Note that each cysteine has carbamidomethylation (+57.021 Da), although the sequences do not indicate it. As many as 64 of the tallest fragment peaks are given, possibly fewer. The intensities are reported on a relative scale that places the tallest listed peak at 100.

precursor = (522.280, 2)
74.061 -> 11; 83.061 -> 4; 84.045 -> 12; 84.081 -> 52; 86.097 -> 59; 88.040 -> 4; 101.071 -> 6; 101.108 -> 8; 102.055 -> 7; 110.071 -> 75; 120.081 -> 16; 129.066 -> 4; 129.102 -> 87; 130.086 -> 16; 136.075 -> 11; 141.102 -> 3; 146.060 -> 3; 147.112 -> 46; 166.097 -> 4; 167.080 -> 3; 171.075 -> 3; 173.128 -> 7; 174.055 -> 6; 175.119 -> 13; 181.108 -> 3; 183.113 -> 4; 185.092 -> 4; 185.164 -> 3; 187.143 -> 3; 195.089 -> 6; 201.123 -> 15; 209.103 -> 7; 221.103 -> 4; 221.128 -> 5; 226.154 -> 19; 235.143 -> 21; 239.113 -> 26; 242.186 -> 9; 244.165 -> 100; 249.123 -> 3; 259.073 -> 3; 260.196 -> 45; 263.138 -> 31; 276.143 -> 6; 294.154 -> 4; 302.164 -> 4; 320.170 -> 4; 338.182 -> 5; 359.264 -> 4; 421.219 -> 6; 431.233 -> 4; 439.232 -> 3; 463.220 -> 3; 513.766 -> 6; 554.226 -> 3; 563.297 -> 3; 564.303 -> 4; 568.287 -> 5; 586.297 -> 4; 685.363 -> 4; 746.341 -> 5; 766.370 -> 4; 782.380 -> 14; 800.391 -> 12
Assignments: 74.06 = imm(T) | 84.08 = imm(K-NH3) | 88.04 = imm(D) | 101.11 = imm(K) | 110.07 = imm(H) | 120.08 = imm(F) | 129.10 = y1-H2O | 130.09 = y1-NH3 | 147.11 = y1 | 221.10 = b2-H2O | 226.15 = y2-H2O | 239.11 = b2 | 244.17 = y2 | 320.17 = b3-H2O | 338.18 = b3 | 421.22 = b4-H2O | 439.23 = b4 | 463.22 = int(TFVD) | 513.77 = p-NH3(2+) | 568.29 = b5-H2O | 586.30 = b5 | 685.36 = b6 | 782.38 = b7-H2O | 800.39 = b7
Leading candidate: HTVTFVDPK
Certainty: almost certain
Calculated mass: 1042.5447 Da | Explained intensity: 60% | Observed mass: 1042.545 Da | Order taken from the database: H1-T2

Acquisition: Organisms in this study: Aedes aegypti and Dengue virus. The digest was prepared with trypsin.